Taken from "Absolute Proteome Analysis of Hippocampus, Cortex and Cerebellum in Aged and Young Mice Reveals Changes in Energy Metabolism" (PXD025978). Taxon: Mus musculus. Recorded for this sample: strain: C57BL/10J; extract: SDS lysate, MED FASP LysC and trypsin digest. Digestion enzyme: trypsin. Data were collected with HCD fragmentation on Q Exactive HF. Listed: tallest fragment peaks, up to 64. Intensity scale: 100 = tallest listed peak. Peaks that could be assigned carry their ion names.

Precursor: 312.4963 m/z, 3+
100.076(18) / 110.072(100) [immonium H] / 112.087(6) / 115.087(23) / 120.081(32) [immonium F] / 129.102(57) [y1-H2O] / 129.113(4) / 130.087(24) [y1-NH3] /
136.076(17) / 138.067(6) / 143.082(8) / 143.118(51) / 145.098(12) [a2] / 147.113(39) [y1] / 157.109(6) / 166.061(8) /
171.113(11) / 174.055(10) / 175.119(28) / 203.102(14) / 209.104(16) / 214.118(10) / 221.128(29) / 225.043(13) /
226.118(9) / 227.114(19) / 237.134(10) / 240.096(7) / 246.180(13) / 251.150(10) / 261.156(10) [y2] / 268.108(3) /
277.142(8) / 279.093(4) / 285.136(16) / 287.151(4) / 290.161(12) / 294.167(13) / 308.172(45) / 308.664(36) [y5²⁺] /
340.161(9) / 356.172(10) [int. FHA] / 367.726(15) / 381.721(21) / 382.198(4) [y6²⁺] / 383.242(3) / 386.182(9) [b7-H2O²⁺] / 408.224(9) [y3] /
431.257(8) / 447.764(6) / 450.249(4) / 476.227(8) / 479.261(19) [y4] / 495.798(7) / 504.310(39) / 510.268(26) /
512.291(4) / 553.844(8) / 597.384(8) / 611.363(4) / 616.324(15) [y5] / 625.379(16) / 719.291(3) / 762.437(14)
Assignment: ATFHAFNK, near certain, 99%
Modifications: none | Molecular formula: C44H62N12O11 | Error: +1.0 ppm | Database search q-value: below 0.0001 | Protein match: Ribosomal protein S6 kinase alpha-5 (Rps6ka5, Q8C050)